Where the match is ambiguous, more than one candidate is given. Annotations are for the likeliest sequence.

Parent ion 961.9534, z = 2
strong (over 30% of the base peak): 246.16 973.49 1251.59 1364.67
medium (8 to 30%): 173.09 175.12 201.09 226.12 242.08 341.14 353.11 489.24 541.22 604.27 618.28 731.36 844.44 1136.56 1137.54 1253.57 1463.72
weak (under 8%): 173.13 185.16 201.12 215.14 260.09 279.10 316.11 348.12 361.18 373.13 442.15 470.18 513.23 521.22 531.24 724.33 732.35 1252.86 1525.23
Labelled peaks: no assignments
Assignment: unassigned

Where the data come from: The sample under study is from Homo sapiens. Conditions of this sample: material: cells; extract: streptavidin pull-down of biotinylated proteins. Proteins were proteolysed with trypsin. Acquired on Q Exactive HF. Multiply charged fragments may be listed at their singly charged m/z, since the data were charge-deconvoluted.